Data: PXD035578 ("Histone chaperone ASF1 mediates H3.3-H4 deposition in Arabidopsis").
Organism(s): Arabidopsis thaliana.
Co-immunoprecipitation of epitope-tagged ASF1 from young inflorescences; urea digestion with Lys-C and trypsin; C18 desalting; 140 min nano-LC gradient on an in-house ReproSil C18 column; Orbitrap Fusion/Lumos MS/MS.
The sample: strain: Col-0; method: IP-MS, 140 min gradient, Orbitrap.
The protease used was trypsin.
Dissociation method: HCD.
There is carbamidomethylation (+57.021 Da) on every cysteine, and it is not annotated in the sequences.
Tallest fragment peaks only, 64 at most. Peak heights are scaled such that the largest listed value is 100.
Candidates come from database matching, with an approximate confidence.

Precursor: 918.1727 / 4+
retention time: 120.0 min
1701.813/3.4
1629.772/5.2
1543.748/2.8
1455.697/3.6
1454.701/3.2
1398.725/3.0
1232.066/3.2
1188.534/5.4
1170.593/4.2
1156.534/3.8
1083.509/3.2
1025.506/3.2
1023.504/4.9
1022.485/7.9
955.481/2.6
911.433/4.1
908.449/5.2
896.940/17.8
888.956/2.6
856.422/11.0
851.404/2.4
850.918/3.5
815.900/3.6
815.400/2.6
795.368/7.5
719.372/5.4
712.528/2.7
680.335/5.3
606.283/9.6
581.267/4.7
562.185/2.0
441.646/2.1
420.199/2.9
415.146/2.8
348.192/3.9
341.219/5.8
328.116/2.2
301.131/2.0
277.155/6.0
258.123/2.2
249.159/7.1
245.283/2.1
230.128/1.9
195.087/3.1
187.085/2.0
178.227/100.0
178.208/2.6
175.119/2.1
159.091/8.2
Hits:
  GHTADVVDLNWSPDDSM(ox)LASGSLDNTVHIWNMR: 0.90
Calculated monoisotopic mass: 3668.6624 Da
Precursor mass error: -0.2 ppm
Share of listed intensity explained: 33%
Backbone bonds with an ion: 15 of 32
Observed mass: 3668.662 Da
Peak labels:
1701.813/3.4 "none"
1629.772/5.2 "y14"
1543.748/2.8 "none"
1455.697/3.6 "none"
1454.701/3.2 "none"
1398.725/3.0 "none"
1232.066/3.2 "none"
1188.534/5.4 "none"
1170.593/4.2 "y9"
1156.534/3.8 "none"
1083.509/3.2 "none"
1025.506/3.2 "none"
1023.504/4.9 "none"
1022.485/7.9 "b10"
955.481/2.6 "y7"
911.433/4.1 "none"
908.449/5.2 "b9"
896.940/17.8 "none"
888.956/2.6 "none"
856.422/11.0 "y6"
851.404/2.4 "none"
850.918/3.5 "y15^2"
815.900/3.6 "y14^2 M+1"
815.400/2.6 "y14^2"
795.368/7.5 "b8"
719.372/5.4 "y5"
712.528/2.7 "none"
680.335/5.3 "b7"
606.283/9.6 "y4"
581.267/4.7 "b6"
562.185/2.0 "int PDDSM(ox)"
441.646/2.1 "none"
420.199/2.9 "y3"
415.146/2.8 "int SPDD"
348.192/3.9 "none"
341.219/5.8 "none"
328.116/2.2 "int PDD"
301.131/2.0 "none"
277.155/6.0 "none"
258.123/2.2 "none"
249.159/7.1 "none"
245.283/2.1 "none"
230.128/1.9 "none"
195.087/3.1 "b2"
187.085/2.0 "none"
178.227/100.0 "none"
178.208/2.6 "none"
175.119/2.1 "y1"
159.091/8.2 "immonium W"